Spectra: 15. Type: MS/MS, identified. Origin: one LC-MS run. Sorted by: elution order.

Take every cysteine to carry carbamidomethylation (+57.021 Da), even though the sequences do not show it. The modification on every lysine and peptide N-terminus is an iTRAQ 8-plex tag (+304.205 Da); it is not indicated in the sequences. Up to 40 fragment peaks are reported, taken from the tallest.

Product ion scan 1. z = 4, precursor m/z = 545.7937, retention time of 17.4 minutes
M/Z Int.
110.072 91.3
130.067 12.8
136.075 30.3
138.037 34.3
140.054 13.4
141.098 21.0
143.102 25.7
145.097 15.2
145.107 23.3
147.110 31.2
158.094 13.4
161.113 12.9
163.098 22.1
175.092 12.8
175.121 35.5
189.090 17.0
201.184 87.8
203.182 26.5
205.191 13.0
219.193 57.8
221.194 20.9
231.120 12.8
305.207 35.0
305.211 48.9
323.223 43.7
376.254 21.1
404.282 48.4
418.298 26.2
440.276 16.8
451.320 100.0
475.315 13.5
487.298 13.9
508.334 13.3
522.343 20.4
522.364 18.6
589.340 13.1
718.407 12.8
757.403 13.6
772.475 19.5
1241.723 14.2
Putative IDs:
1. VANEFEQHVDNAAK (90%)
Ions assigned: [(110.072, "immonium H"), (305.211, "tag ion"), (404.282, "b1"), (451.320, "y1"), (475.315, "b2"), (718.407, "b4")]

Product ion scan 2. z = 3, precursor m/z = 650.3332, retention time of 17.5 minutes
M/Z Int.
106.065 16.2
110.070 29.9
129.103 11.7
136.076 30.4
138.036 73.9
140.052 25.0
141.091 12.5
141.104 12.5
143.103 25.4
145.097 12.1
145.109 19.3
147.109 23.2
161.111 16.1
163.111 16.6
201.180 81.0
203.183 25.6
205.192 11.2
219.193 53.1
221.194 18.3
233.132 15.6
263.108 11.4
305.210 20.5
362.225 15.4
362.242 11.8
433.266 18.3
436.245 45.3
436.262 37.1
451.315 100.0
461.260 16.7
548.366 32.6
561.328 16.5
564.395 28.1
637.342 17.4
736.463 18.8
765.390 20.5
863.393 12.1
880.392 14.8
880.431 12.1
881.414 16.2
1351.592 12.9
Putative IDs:
1. MSNQDFDAGDLK (90%)
Ions assigned: [(305.210, "tag ion"), (436.245, "b1"), (451.315, "y1"), (564.395, "y2"), (736.463, "y4"), (765.390, "b4"), (863.393, "b5-17"), (880.392, "b5")]

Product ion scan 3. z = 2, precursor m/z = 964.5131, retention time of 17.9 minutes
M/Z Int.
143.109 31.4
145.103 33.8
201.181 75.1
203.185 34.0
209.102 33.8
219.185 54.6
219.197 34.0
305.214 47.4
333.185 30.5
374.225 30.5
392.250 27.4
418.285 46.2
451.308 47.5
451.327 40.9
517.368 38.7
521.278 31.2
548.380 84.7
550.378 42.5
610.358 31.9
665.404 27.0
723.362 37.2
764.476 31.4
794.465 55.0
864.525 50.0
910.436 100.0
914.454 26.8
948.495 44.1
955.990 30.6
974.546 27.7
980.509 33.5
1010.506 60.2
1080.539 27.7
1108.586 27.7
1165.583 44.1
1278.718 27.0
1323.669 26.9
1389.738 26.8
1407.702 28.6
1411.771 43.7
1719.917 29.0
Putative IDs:
1. SEELGQGEAIAHNLR (90%)
Ions assigned: [(305.214, "tag ion"), (392.250, "b1"), (521.278, "b2"), (794.465, "y7"), (948.495, "b6"), (955.990, "parent-17^2"), (980.509, "y9"), (1108.586, "y10"), (1389.738, "b11")]

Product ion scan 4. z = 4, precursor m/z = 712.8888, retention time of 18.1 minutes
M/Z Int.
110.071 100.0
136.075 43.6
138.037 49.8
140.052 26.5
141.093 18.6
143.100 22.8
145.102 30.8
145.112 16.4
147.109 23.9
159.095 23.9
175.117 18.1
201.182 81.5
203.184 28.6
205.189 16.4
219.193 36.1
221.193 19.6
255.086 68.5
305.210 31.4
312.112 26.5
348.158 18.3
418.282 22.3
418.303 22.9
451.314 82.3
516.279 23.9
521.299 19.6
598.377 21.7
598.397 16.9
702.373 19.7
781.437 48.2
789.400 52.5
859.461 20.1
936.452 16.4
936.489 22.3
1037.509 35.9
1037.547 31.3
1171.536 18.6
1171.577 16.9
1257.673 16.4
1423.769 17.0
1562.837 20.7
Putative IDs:
1. LTGKHETADIHTFSWGVANR (90%)
Ions assigned: [(110.071, "immonium H"), (175.117, "y1"), (305.210, "tag ion"), (418.303, "b1"), (516.279, "y5"), (521.299, "b9^3"), (702.373, "y6"), (781.437, "b9^2"), (789.400, "y7"), (936.452, "y8"), (1037.509, "y9")]

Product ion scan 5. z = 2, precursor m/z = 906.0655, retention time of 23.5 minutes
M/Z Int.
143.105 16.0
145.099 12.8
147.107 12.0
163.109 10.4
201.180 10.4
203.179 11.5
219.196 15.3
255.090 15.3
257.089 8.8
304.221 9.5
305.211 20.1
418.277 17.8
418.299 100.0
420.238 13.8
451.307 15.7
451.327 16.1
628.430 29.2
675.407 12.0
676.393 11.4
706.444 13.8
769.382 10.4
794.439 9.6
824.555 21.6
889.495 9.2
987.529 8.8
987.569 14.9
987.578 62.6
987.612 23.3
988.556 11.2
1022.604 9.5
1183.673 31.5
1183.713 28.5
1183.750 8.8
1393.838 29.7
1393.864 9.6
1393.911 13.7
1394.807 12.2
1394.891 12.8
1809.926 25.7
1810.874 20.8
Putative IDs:
1. IPIPVPPSPSAK (90%)
Ions assigned: [(418.299, "b1"), (451.327, "y1"), (628.430, "b3"), (706.444, "y4"), (824.555, "b5"), (987.578, "y7"), (1183.713, "y9"), (1393.838, "y11")]

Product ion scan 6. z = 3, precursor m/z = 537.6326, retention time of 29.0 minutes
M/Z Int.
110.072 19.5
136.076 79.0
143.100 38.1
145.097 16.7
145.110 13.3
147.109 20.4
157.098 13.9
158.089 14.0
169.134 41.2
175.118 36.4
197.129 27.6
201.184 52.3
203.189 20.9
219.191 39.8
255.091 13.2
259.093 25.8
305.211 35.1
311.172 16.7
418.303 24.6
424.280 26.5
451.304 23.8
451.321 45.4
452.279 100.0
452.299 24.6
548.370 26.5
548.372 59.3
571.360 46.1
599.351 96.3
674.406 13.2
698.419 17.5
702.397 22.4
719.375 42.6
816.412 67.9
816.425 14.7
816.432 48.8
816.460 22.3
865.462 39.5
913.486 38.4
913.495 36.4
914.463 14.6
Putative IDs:
1. FFVPPSEQSLR (99%)
Ions assigned: [(175.118, "y1"), (305.211, "tag ion"), (424.280, "a1"), (452.279, "b1"), (571.360, "a2"), (599.351, "b2"), (698.419, "b3"), (719.375, "y6"), (816.425, "y7"), (913.486, "y8")]

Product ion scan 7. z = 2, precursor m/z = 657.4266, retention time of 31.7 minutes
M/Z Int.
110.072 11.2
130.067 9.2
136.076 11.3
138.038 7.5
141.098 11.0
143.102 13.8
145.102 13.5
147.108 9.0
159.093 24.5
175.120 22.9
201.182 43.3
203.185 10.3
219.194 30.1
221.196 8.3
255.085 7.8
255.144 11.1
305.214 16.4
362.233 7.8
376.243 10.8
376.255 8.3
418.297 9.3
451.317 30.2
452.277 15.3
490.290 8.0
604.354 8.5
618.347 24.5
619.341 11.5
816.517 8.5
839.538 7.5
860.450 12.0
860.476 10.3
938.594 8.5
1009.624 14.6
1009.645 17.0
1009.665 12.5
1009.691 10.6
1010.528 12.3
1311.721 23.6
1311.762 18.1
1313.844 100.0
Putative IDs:
1. AVELVILPR (90%)
Ions assigned: [(175.120, "y1"), (255.144, "y2-17"), (305.214, "tag ion"), (376.255, "b1"), (604.354, "b3"), (816.517, "b5"), (839.538, "y7"), (938.594, "y8"), (1313.844, "parent")]

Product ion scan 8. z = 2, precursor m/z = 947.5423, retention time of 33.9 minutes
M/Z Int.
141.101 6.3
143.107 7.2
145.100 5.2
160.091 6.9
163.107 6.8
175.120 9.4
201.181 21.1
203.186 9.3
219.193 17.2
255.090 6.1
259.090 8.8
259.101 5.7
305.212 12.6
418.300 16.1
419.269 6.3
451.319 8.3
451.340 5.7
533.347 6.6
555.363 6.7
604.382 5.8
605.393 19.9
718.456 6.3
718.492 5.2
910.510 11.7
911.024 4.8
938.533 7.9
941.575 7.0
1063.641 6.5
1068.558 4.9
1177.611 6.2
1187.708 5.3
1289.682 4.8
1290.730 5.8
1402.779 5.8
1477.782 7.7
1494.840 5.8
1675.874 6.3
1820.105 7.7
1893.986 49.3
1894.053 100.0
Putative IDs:
1. IHLFDMDIPGK (90%)
Ions assigned: [(305.212, "tag ion"), (418.300, "b1"), (451.319, "y1"), (555.363, "b2"), (605.393, "y3"), (938.533, "parent-18^2"), (1289.682, "b8")]

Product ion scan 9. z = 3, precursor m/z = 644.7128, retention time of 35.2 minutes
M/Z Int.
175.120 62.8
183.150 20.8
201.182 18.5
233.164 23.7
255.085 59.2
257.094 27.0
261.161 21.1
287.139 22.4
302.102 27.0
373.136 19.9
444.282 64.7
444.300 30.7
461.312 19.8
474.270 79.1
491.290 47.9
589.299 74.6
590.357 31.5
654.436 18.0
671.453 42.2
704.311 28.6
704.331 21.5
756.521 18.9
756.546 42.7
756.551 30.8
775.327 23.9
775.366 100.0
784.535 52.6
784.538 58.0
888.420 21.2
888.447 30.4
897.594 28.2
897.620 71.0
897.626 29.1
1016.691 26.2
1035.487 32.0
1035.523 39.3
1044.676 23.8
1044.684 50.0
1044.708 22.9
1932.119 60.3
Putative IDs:
1. RPILIFIADDAVER (99%)
Ions assigned: [(175.120, "y1"), (261.161, "internal-IF"), (287.139, "y2-17"), (302.102, "internal-ADD"), (373.136, "internal-ADDA"), (461.312, "b1"), (474.270, "y4"), (589.299, "y5"), (654.436, "b3-17"), (671.453, "b3"), (704.331, "y6"), (756.546, "a4"), (775.366, "y7"), (784.535, "b4"), (888.447, "y8"), (897.620, "b5"), (1035.523, "y9"), (1044.684, "b6")]

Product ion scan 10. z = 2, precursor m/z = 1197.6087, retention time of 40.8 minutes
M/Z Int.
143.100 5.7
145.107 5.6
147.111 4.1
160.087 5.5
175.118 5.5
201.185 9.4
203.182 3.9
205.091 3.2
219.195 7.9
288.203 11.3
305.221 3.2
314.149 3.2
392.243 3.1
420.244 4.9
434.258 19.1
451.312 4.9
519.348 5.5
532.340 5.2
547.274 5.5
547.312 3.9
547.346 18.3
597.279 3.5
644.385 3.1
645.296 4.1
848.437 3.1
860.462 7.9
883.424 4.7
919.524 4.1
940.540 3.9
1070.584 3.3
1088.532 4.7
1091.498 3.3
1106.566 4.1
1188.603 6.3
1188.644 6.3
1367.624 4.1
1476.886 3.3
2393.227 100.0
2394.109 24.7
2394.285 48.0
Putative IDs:
1. ELPSEPFSLVAEEDSGDLR (90%)
Ions assigned: [(175.118, "y1"), (288.203, "y2"), (434.258, "b1"), (519.348, "a2"), (547.274, "y5"), (547.346, "b2"), (644.385, "b3"), (645.296, "y6-17"), (860.462, "b5"), (1188.603, "parent-18^2")]

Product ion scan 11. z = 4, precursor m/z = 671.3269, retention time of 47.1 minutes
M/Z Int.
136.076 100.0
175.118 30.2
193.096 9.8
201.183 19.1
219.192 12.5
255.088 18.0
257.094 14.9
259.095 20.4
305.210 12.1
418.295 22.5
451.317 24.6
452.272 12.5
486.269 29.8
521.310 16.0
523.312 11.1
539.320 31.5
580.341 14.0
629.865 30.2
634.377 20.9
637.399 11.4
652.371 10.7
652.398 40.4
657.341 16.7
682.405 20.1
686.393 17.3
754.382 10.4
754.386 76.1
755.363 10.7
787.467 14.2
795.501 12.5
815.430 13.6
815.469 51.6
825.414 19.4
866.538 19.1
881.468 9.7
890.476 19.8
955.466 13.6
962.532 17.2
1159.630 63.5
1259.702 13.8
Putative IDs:
1. FSLYFMGYENTAEAPGNPVDR (90%)
Ions assigned: [(136.076, "immonium Y"), (175.118, "y1"), (486.269, "y4"), (521.310, "b2-18"), (539.320, "b2"), (634.377, "b3-18"), (652.398, "b3"), (657.341, "y6"), (754.386, "y7"), (787.467, "a4"), (815.469, "b4"), (825.414, "y8"), (962.532, "b5")]

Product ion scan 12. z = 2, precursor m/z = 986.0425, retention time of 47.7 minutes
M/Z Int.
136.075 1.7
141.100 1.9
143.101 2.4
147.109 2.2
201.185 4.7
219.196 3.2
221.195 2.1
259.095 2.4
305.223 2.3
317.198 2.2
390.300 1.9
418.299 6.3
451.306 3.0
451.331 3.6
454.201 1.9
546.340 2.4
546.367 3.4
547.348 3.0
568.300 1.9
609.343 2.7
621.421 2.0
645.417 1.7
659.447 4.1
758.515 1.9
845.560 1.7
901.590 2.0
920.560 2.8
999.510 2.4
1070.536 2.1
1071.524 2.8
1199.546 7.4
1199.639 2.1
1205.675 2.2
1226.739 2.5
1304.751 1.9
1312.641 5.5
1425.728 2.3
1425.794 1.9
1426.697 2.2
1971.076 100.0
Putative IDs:
1. LQLLEASSSEFSVTR (90%)
Ions assigned: [(390.300, "a1"), (418.299, "b1"), (609.343, "y5"), (659.447, "b3"), (1199.546, "y11"), (1312.641, "y12"), (1425.728, "y13"), (1971.076, "parent")]

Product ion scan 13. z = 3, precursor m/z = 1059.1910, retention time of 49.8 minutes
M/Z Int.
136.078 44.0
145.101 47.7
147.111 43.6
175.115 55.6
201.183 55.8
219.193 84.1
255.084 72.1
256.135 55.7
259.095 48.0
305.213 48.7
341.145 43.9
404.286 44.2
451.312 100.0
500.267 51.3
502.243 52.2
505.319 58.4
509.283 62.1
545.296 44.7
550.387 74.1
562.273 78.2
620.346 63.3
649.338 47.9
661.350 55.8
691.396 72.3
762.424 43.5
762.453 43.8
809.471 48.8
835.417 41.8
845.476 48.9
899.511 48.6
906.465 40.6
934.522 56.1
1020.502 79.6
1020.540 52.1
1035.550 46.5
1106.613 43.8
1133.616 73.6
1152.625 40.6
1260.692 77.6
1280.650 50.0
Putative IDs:
1. SEQWAGGLFVYQSQGDDTLQVWSNR (90%)
Ions assigned: [(136.078, "immonium Y"), (305.213, "tag ion"), (562.273, "y4"), (649.338, "b3"), (661.350, "y5"), (835.417, "b4"), (906.465, "b5"), (1020.502, "b7"), (1280.650, "b9")]

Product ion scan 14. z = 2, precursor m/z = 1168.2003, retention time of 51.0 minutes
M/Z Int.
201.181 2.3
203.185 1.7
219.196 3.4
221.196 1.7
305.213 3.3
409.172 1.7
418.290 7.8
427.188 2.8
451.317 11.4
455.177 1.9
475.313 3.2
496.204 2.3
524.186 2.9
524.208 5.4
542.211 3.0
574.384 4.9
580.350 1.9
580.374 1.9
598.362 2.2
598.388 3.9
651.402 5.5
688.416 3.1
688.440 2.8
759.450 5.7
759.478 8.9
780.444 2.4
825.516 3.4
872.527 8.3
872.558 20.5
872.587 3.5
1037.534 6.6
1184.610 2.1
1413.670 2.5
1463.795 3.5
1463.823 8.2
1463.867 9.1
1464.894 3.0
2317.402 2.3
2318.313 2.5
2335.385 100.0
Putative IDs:
1. IGVNAIPAIEEVNIFK (99%)
Ions assigned: [(305.213, "tag ion"), (418.290, "b1"), (451.317, "y1"), (475.313, "b2"), (574.384, "b3"), (580.374, "y2-18"), (598.388, "y2"), (688.440, "b4"), (759.478, "b5"), (780.444, "y11-17^2"), (825.516, "y4"), (872.558, "b6"), (1463.823, "y10"), (2335.385, "parent")]

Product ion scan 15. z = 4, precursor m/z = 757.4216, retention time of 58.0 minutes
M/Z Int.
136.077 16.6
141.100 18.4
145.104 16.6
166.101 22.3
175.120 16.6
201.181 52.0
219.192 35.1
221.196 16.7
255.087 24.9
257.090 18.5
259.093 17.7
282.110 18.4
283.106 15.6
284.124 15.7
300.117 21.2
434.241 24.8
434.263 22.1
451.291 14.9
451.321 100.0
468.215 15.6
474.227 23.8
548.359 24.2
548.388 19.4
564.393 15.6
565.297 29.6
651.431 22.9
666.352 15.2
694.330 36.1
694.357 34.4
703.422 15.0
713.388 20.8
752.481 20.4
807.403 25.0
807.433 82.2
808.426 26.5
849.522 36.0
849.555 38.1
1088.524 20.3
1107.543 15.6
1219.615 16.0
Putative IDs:
1. EMELPDSILALEGNFTLPTSLK (90%)
Ions assigned: [(282.110, "internal-PDS-18"), (300.117, "internal-PDS"), (434.263, "b1"), (451.321, "y1"), (564.393, "y2"), (565.297, "b2"), (651.431, "y3"), (666.352, "a3"), (694.330, "b3"), (752.481, "y4"), (807.433, "b4"), (849.522, "y5"), (1088.524, "b7-18"), (1219.615, "b8")]

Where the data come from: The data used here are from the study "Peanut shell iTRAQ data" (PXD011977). Taxonomy: Arachis hypogaea. Sample details: run type: fraction series; material: shell; extract: high-pH reversed-phase peptide fraction; itraq channels: mixed treatment conditions. Digestion protease: trypsin. Spectra were acquired on TripleTOF 5600.